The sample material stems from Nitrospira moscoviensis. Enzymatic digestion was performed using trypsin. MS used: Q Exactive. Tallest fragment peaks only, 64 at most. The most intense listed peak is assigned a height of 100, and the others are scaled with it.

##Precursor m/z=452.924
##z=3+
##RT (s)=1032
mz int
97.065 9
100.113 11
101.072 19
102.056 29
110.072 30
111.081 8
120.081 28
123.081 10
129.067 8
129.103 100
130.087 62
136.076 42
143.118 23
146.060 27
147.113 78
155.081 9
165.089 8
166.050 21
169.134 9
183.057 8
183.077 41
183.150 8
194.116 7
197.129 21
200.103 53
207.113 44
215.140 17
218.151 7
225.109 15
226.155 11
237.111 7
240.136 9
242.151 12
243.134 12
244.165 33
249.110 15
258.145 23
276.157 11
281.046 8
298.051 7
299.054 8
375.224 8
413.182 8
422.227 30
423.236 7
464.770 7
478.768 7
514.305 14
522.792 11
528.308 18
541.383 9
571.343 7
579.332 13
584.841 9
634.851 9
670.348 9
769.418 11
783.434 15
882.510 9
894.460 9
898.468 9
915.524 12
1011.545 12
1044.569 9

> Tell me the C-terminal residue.
K (lysine).

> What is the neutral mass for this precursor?
It is 1355.750 Da, since (m/z − 1.00728) × 3 gives that value.

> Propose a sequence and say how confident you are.
AQIEALRAEVEK
Estimated probability: 0.99
Lower-ranked matches: -

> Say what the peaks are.
101.072  imm. Q
102.056  imm. E
129.103  y1-18
130.087  y1-17
147.113  y1
183.077  b2-17
200.103  b2
258.145  y2-18
276.157  y2
375.224  y3
522.792  y9^2+
579.332  y10^2+
634.851  y11-17^2+
915.524  y8
1044.569  y9

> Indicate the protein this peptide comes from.
Proteasome-associated ATPase (arc, A0A0K2GG68), residues 86 to 97.

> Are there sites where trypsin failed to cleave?
The enzyme failed to cut after R7, giving a count of 1.

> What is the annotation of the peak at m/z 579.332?
m/z 579.332 is assigned as y10^2+, that is, the last 10 residues (IEALRAEVEK), charge 2+.

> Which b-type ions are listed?
b2.